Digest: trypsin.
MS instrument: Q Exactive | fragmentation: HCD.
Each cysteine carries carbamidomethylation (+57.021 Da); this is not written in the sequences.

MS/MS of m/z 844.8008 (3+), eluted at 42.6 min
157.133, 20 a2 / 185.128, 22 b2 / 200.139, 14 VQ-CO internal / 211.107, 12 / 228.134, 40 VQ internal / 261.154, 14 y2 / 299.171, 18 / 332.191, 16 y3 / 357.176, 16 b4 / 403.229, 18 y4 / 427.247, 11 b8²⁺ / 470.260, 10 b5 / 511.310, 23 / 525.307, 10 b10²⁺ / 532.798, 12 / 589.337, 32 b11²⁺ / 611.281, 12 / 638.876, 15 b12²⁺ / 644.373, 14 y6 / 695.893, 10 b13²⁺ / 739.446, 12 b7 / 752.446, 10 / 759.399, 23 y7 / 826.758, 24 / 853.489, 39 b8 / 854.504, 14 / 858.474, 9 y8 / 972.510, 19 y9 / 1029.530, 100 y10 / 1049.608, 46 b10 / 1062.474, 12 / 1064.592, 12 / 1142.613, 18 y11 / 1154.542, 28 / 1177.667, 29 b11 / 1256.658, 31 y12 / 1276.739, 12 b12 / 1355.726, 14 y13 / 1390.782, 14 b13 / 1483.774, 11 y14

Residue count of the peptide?
A total of 24 residues.

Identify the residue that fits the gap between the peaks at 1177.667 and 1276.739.
The gap comes to 99.072. The residue that fits is valine (V), residue mass 99.068.

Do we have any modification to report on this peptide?
The answer is no.

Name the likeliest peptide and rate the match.
IAGDLLRNPVQVNIGNVDQLAANK - near certain

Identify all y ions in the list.
y2, y3, y4, y6, y7, y8, y9, y10, y11, y12, y13 and y14.